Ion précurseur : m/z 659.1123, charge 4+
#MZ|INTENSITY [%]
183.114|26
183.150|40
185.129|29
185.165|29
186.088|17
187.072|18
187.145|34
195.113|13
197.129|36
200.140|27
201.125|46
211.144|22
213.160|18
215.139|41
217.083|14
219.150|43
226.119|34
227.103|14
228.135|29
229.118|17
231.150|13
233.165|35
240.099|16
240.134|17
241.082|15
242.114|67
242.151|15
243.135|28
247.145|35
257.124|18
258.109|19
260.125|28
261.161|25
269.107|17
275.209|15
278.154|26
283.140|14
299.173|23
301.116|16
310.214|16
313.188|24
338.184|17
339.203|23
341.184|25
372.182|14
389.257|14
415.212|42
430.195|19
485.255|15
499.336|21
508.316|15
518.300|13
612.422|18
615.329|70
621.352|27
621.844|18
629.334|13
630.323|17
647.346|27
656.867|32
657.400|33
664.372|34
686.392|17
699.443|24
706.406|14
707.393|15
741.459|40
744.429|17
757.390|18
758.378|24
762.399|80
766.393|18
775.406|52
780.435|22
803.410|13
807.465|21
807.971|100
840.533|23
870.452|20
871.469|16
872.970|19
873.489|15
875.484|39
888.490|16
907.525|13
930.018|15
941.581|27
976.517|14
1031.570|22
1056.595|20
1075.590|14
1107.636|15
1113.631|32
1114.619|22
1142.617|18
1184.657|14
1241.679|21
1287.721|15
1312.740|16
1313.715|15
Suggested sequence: AVQQGPQGPIVFVAGAGDTVEIRPVK (high)
Precursor mass error: -5.2 ppm; Share of listed intensity explained: 15%; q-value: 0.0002; Precursor neutral mass: 2632.420 Da; Order taken from the database: A1-Q3, Q4-G8, P9-I10, R23-K26
Peak annotations: [(299.17, "b3"), (499.34, "y4"), (612.42, "y5"), (621.35, "y12(2+)"), (656.87, "y13(2+)"), (706.41, "y14(2+)"), (741.46, "y6"), (766.39, "b8"), (840.53, "y7"), (941.58, "y8"), (976.52, "b10"), (1056.60, "y9"), (1075.59, "b11"), (1113.63, "y10"), (1184.66, "y11"), (1241.68, "y12"), (1312.74, "y13")]

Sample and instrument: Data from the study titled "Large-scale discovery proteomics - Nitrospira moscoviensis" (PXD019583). Source organism: Nitrospira moscoviensis. The sample: strain: M-1; genome: NZ_CP011801.1; material: cells; medium: NOB mineral salts medium with nitrite; setting: membrane bioreactor, steady state; extract: membrane protein fraction (DDM solubilised). Proteins were cut into peptides with trypsin. Note that the instrument was Q Exactive.